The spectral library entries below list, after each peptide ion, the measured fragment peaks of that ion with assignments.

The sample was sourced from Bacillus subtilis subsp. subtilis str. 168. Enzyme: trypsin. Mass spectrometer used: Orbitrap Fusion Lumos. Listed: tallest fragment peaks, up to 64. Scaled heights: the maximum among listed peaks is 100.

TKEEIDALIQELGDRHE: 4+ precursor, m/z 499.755
* (548.773,100) <y(9)^2+>
* (178.279,63)
* (178.284,63)
* (787.384,37) <b(7)>
* (640.833,36) <y(11)^2+>
* (698.346,35) <y(12)^2+>
* (605.315,31) <y(10)^2+>
* (492.230,30) <y(8)^2+>
* (483.718,28) <y(8)-NH3^2+>
* (624.787,23)
* (900.466,22) <b(8)>
* (483.225,21) <y(8)-H2O^2+>
* (716.346,20) <b(6)>
* (394.195,19) <b(7)^2+>
* (576.829,19)
* (287.165,15)
* (427.735,14)
* (855.396,14) <y(7)>
* (358.677,14) <b(6)^2+>
* (488.235,13) <b(4)>
* (601.319,13) <b(5)>
* (366.185,11) <y(9)^3+>
* (726.351,10) <y(6)>
* (491.783,10)
* (983.454,10) <y(8)>
* (199.181,10)
* (613.270,9) <y(5)>
* (380.416,9)
* (384.071,9)
* (1953.084,9)
* (635.371,8)
* (778.648,8)
* (371.193,8) <IQE internal>
* (1443.604,8)
* (560.266,8)
* (462.679,8)
* (448.051,8)
* (783.904,8)
* (935.472,8)
* (731.238,8)
* (1179.664,8)
* (242.352,8)
* (623.557,7)
* (1886.852,7)
* (1325.548,7)
* (1498.226,7)
* (451.238,7)
* (563.164,7)
* (275.714,7)
* (350.174,7)
* (423.827,7)
* (714.741,7)
* (543.209,7)
* (431.533,7)
* (407.211,7)
* (381.725,7)
* (816.997,7)
* (483.289,7)
* (242.150,6) <IQ internal>
* (286.508,6)
* (390.712,6)
* (297.034,6)
* (393.269,6)
* (225.378,6)
Assignment confidence: 0.99